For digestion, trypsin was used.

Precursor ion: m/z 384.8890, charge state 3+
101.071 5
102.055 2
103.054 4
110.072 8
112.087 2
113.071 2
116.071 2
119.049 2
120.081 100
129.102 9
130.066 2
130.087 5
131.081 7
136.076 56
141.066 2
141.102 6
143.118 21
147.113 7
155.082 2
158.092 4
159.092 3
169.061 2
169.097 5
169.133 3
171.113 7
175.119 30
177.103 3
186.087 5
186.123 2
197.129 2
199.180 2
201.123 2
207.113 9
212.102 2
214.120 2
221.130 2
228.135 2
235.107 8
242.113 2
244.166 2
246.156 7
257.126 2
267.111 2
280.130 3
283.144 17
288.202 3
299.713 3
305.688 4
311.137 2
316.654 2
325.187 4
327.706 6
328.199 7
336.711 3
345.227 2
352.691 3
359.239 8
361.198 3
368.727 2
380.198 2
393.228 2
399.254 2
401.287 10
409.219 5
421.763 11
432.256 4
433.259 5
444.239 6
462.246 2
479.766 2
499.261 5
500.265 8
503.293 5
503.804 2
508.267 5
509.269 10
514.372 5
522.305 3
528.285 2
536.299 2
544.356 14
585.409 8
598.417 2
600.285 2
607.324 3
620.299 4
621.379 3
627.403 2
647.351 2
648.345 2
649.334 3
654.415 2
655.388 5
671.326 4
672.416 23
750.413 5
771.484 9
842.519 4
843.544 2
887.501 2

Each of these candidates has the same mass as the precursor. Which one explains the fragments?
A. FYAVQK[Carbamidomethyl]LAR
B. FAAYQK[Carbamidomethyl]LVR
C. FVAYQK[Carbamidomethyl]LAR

Select A (FYAVQK[Carbamidomethyl]LAR).

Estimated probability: 0.90
Fragment ions: imm(F) at 120.081, imm(Y) at 136.076, y1 at 175.119, y5 at 672.416, int AV-CO at 143.118, a2 at 283.144, y4 at 544.356, y7 2+ at 421.763, y6 at 771.484, int YA-CO at 207.113, y3 at 359.239, int YA at 235.107, y5-NH3 2+ at 328.199, y2 at 246.156, int AV at 171.113, y8 2+ at 503.293, y5-NH3 at 655.388, imm(Q) at 101.071, y1-NH3 at 158.092, y7 at 842.519, y5 2+ at 336.711, b2 at 311.137, imm(R-NH3) at 112.087, int VQ at 228.135